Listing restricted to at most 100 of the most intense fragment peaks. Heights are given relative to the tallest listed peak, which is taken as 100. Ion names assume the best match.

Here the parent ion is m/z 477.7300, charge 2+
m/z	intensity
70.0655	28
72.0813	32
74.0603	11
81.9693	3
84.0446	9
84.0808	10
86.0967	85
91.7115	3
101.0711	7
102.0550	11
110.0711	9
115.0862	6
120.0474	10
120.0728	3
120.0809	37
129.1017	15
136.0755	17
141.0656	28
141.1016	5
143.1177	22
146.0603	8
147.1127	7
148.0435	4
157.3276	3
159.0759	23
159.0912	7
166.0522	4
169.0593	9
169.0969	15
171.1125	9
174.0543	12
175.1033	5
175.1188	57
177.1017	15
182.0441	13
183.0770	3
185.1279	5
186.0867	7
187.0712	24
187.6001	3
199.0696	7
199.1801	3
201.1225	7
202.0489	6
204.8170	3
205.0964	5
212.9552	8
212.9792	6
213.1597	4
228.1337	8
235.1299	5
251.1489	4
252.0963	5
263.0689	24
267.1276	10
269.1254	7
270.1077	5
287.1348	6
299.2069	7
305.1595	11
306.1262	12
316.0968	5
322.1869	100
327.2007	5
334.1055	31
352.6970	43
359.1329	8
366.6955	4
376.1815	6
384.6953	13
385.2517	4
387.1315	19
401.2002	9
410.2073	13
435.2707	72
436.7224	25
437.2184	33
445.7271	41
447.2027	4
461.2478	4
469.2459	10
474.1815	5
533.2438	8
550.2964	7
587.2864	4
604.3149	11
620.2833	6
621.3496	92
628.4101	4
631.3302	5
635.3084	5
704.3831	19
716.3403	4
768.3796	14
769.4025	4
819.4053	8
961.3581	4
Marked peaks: 175.12 (y1 +R), 322.19 (y2 +F), 435.27 (y3 +L), 621.35 (y4 +W), 768.38 (y5 +M[+15.9949]), 384.70 (y5++), 187.07 (b2 +AD), 334.11 (b3 +M[+15.9949]), 305.16 (y2-NH3), 704.38 (y5-CH4SO), 352.70 (y5-CH4SO++), 376.18 (y5-NH3++), 169.06 (b2-H2O), 270.11 (b3-CH4SO), 316.10 (b3-H2O), 716.34 (b6-CH4SO), 159.08 (a2), 445.73 (precursor-CH4SO++), 263.07 (DM[+15.9949] internal), 447.20 (M[+15.9949]WL internal), 86.10 (Imm-L/I), 120.08 (Imm-F), 159.09 (Imm-W)
Proposed peptide: ADM[+15.9949]WLFR (confidence 0.99)
Molecular formula: C44H63N11O11S; Precursor error: +2.6 ppm; Bonds covered: 5 of 6; From protein: UDP-glucuronosyltransferase (MGC152010, A0A3Q1MKS1); Position in protein: 253-259; Order not fixed by the main ion series: A1-D2

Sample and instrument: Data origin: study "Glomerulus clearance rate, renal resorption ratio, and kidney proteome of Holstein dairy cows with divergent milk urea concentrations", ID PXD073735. Sample origin: Bos taurus. Sample conditions: strain: German Holstein; material: kidney cortex and medulla; medium: total mixed ration, 15% crude protein. The peptides result from digestion with trypsin. Acquisition instrument: Q Exactive HF.